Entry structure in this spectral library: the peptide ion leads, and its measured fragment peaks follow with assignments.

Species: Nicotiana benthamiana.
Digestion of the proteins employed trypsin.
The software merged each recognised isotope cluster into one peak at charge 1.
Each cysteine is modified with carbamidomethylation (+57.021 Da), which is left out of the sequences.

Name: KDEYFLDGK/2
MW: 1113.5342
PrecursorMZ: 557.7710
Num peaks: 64
102.0548 110 imm E
110.0711 120
120.0807 189 imm F
129.1022 851 y1-H2O
130.0862 144 y1-NH3
136.0757 145 imm Y
143.1178 375
147.1127 267 y1
159.0916 449
171.1127 453
173.1283 240
175.1189 375
183.1490 206
185.1647 170
186.1236 98 y2-H2O
187.1079 131 y2-NH3
201.1232 184
204.1343 595 y2
211.1441 85
213.1598 77
215.1389 90
227.1025 90 b2-NH3
228.1344 88
229.1184 104
244.1087 77
244.1290 130 b2
254.1461 216
272.1727 999
288.2029 491
319.1612 206 y3
357.1932 86
372.1413 127
408.1404 107 internal-DEY
428.2298 88
432.2453 118 y4
466.2521 86
472.2880 692
500.2843 188
529.2886 79
571.3569 246
579.3121 78 y5
654.3940 212
672.4040 827
687.3049 327
725.4315 217
728.3542 97
742.3706 90 y6
743.4437 247
758.3420 348
782.4410 120
824.4991 443
843.5186 91
857.4573 103
871.4183 272 y7
902.4585 133
903.4782 153
911.4141 188 b7
916.4066 88
986.4453 617 y8
1001.4400 302
1016.6040 94
1082.6616 77
1097.5135 417
1113.6948 307
Conf.: highly likely

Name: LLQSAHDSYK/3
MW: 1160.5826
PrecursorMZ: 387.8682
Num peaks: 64
101.0708 99 imm Q
102.0550 105
110.0712 199 imm H
120.0806 164
123.0803 112
127.0502 108
129.1022 441 y1-H2O
130.0861 113 y1-NH3
131.1177 76
136.0755 116 imm Y
147.0761 88 y2-NH3²⁺
147.1127 381 y1
155.0451 106
172.0716 356
175.0712 122
175.1188 297
183.1010 135
185.1649 77
193.0473 202
198.0287 116
199.1804 573 a2
203.1026 252
204.1342 159
227.1754 122 b2
231.0976 200
240.1344 124
242.0189 68
242.1498 130
244.1657 79
246.1812 166
256.1290 121
261.0371 101
288.2022 69
297.0753 210
337.1501 85
341.0668 275
361.1885 177
375.2347 311
378.7111 86
379.2106 147
408.2153 78
432.2472 81
459.2092 433 y8-H2O²⁺
472.2510 105
489.2773 581
502.2980 439
512.2341 63 y4
529.2595 163
545.3284 384
601.3623 85
601.3680 182
602.3621 484
637.3663 120
661.3552 91
674.3754 69
675.4028 190
682.3495 105
720.3276 73 y6
739.3753 163
807.3621 346 y7
918.3969 999 y8-NH3
935.4184 200 y8
1013.4628 76
1048.5020 310 y9
Conf.: almost certain